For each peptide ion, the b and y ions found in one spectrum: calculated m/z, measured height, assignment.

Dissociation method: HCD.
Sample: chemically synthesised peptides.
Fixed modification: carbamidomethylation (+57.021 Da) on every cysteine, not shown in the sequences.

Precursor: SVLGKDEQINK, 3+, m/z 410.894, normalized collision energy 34
[931.484:46.0] = y8,
[874.463:11.0] = y7,
[857.436:5.0] = b8,
[746.368:100.0] = y6,
[631.341:27.0] = y5,
[522.788:33.0] = y9++,
[502.298:13.0] = y4,
[466.246:64.0] = y8++,
[437.735:31.0] = y7++,
[429.222:13.0] = b8++,
[374.240:24.0] = y3,
[357.213:3.0] = b4,
[261.156:76.0] = y2,
[187.108:66.0] = b2,
[147.113:48.0] = y1

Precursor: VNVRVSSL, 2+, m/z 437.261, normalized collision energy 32
[774.447:100.0] = y7,
[660.404:33.0] = y6,
[655.389:9.0] = b6,
[568.357:3.0] = b5,
[561.336:11.0] = y5,
[469.288:8.0] = b4,
[219.134:13.0] = y2,
[214.119:12.0] = b2,
[132.102:38.0] = y1

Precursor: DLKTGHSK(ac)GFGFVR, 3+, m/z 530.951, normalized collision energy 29
[939.505:16.0] = y8,
[852.473:9.0] = y7,
[739.373:3.0] = b7,
[738.410:6.0] = y13++,
[682.367:70.0] = y6,
[681.867:100.0] = y12++,
[652.341:8.0] = b6,
[625.346:10.0] = y5,
[617.820:76.0] = y11++,
[567.296:12.0] = y10++,
[538.785:15.0] = y9++,
[483.754:3.0] = b9++,
[478.277:15.0] = y4,
[470.256:8.0] = y8++,
[455.243:13.0] = b8++,
[426.740:3.0] = y7++,
[421.256:3.0] = y3,
[370.190:3.0] = b7++,
[326.674:6.0] = b6++,
[313.176:1.0] = y5++,
[274.187:2.0] = y2,
[258.145:4.0] = b5++,
[229.118:7.0] = b2,
[175.119:7.0] = y1

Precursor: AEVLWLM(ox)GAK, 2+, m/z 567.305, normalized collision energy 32
[933.523:24.0] = y8,
[834.454:47.0] = y7,
[721.370:69.0] = y6,
[599.319:2.0] = b5,
[535.291:31.0] = y5,
[467.265:1.0] = y8++,
[422.207:16.0] = y4,
[417.731:3.0] = y7++,
[413.239:6.0] = b4,
[361.189:4.0] = y6++,
[300.155:46.0] = b3,
[275.171:9.0] = y3,
[201.087:100.0] = b2,
[147.113:4.0] = y1

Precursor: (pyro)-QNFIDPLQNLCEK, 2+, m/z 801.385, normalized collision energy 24
[1229.620:4.0] = y10,
[1166.584:6.0] = b10,
[1116.535:63.0] = y9,
[1053.500:1.0] = b9,
[1001.508:100.0] = y8,
[904.456:3.0] = y7,
[811.398:3.0] = b7,
[791.372:15.0] = y6,
[698.314:7.0] = b6,
[688.848:3.0] = y11++,
[663.313:21.0] = y5,
[615.313:6.0] = y10++,
[601.262:17.0] = b5,
[558.771:11.0] = y9++,
[549.270:5.0] = y4,
[501.258:29.0] = y8++,
[486.235:31.0] = b4,
[436.186:13.0] = y3,
[373.151:48.0] = b3,
[276.155:5.0] = y2,
[147.113:4.0] = y1

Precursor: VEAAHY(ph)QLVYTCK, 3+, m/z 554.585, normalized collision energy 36
[1154.495:14.0] = y8,
[1091.492:1.0] = b9,
[992.424:24.0] = b8,
[911.466:6.0] = y7,
[879.340:29.0] = b7,
[783.407:10.0] = y6,
[781.839:7.0] = y12++,
[751.281:11.0] = b6,
[717.318:15.0] = y11++,
[681.799:10.0] = y10++,
[670.323:25.0] = y5,
[646.281:29.0] = y9++,
[571.254:74.0] = y4,
[508.251:6.0] = b5,
[440.173:5.0] = b7++,
[408.191:64.0] = y3,
[307.143:100.0] = y2,
[300.155:1.0] = b3,
[229.118:37.0] = b2,
[147.113:22.0] = y1

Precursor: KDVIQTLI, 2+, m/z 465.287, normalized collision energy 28
[798.472:48.0] = b7,
[685.388:100.0] = b6,
[584.340:32.0] = b5,
[474.292:4.0] = y4,
[456.282:31.0] = b4,
[346.234:3.0] = y3,
[343.198:31.0] = b3,
[292.674:19.0] = b5++,
[245.186:22.0] = y2,
[244.129:6.0] = b2,
[132.102:63.0] = y1

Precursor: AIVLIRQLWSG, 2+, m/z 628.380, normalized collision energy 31
[1093.688:42.0] = b9,
[1071.631:76.0] = y9,
[972.562:87.0] = y8,
[907.609:98.0] = b8,
[859.478:57.0] = y7,
[794.525:28.0] = b7,
[746.394:45.0] = y6,
[666.466:17.0] = b6,
[590.864:11.0] = b10++,
[547.348:15.0] = b9++,
[397.766:14.0] = b7++,
[397.281:20.0] = b4,
[349.151:27.0] = y3,
[284.197:69.0] = b3,
[185.128:100.0] = b2,
[163.071:52.0] = y2